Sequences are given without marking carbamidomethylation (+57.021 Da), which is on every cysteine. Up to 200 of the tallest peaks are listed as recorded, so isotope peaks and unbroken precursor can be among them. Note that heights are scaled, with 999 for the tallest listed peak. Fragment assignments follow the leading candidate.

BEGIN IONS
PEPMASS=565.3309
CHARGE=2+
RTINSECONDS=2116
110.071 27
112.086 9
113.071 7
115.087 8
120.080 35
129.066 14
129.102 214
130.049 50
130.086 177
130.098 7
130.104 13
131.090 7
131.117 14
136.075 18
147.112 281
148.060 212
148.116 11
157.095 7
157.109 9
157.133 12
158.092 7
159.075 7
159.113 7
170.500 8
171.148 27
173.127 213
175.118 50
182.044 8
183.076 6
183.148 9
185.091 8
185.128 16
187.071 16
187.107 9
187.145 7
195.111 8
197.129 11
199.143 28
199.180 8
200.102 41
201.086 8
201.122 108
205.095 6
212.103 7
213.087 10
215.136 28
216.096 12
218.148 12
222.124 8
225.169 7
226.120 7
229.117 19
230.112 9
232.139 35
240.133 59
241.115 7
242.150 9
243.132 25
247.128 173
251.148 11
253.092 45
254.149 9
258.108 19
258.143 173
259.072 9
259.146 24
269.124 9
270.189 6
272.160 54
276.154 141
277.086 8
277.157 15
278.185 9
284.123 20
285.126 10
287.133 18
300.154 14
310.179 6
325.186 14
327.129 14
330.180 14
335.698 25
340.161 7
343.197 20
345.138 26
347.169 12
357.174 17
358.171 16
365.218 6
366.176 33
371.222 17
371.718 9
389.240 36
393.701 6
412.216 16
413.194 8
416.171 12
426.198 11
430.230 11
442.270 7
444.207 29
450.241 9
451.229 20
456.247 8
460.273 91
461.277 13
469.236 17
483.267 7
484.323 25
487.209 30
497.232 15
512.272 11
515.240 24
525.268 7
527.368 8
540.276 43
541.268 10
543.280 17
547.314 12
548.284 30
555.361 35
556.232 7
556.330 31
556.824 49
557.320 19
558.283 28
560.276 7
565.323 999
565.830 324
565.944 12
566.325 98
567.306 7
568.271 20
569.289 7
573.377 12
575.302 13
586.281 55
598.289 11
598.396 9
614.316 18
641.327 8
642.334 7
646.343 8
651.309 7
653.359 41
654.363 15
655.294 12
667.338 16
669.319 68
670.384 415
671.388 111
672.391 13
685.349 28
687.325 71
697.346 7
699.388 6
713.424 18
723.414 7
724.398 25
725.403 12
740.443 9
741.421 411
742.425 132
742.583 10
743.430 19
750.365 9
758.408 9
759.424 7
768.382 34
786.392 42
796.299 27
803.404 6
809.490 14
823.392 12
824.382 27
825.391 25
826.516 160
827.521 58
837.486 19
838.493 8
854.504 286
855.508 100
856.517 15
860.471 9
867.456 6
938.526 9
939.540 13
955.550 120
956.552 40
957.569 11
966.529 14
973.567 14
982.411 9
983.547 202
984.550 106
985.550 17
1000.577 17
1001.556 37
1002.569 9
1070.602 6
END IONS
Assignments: 112.086 imm(R-17), 129.102 y1-18, 130.086 y1-17, 131.090 y1-17 13C, 147.112 y1, 148.116 y1 13C, 157.133 int LA-28, 159.075 int AD-28, 185.128 int LA, 187.071 int AD, 187.145 int LT-28, 197.129 int LT-18, 215.136 int LT, 243.132 int LE, 258.108 int ADA, 258.143 y2-18, 259.146 y2-18 13C, 270.189 b2, 276.154 y2, 277.157 y2 13C, 278.185 b5^2, 300.154 int LAD, 335.698 b6^2, 371.222 y3-18, 389.240 y3, 442.270 y4-18, 460.273 y4, 461.277 y4 13C, 483.267 b9-18^2, 484.323 b4, 555.361 b5, 556.330 p-18^2, 556.824 p-17^2, 557.320 p-17^2 13C, 558.283 y5-17, 575.302 y5, 646.343 y6, 653.359 b6-17, 654.363 b6-17 13C, 670.384 b6, 671.388 b6 13C, 672.391 b6 13C2, 713.424 a7, 723.414 b7-18, 724.398 b7-17, 725.403 b7-17 13C, 741.421 b7, 742.425 b7 13C, 743.430 b7 13C2, 759.424 y7, 826.516 a8, 827.521 a8 13C, 837.486 b8-17, 838.493 b8-17 13C, 854.504 b8, 855.508 b8 13C, 856.517 b8 13C2, 860.471 y8, 955.550 y9-18, 956.552 y9-18 13C, 966.529 b9-17, 973.567 y9, 983.547 b9, 984.550 b9 13C, 985.550 b9 13C2
Rank 1: RLTLADALEK [0.99]
Modifications: none
Molecular formula: C49H88N14O16
Precursor error: -2.7 ppm
Intensity explained: 49%
Bond coverage: 9 of 9
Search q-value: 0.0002
Protein's organism: Homo sapiens
Measured neutral mass: 1128.647 Da
Probably co-isolated: SIAASGAEVVVE, 2+, precursor 566.30. Ions: 148.060 y1, 201.122 b2, 247.128 y2, 272.160 b3, 343.197 b4, 430.230 b5, 687.325 b8, 786.392 b9

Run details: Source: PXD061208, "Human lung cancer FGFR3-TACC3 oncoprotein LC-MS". Species: Homo sapiens. Sample conditions: strain: A549; material: cell lysate immunoprecipitate; genotype: FGFR3 overexpression; extract: anti-FLAG immunoprecipitation. For digestion, trypsin was used. Instrument: Orbitrap Exploris 480, HCD.